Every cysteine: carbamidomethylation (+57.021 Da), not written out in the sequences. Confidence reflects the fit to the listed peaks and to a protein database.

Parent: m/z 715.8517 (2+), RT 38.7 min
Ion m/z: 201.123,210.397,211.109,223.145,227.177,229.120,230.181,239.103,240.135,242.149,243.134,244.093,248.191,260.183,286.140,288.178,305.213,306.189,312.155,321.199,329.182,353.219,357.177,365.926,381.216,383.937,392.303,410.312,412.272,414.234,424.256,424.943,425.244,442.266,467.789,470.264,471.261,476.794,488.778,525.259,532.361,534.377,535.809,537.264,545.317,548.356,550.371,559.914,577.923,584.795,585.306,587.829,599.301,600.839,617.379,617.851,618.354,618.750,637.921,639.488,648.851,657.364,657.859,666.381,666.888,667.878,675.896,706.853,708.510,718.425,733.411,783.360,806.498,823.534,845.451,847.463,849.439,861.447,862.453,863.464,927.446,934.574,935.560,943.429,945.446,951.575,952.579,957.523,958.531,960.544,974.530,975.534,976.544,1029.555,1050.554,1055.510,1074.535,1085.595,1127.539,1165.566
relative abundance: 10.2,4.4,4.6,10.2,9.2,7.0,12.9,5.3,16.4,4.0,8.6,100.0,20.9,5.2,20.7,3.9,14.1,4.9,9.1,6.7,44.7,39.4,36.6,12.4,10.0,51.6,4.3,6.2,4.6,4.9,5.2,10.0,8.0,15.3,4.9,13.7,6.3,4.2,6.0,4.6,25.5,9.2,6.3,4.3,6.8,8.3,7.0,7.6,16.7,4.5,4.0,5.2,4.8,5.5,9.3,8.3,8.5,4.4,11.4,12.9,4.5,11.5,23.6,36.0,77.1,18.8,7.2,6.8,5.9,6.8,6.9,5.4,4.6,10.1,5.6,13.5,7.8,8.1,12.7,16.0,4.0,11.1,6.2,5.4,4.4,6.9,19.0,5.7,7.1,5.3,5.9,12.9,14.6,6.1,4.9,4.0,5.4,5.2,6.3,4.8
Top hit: unknown
Neutral mass: 1429.689 Da

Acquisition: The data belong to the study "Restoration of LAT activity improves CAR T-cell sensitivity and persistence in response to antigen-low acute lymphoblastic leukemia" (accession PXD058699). Sampled organism(s): Homo sapiens. The protein sample was treated with trypsin for digestion. Measured on Q Exactive HF-X (HCD).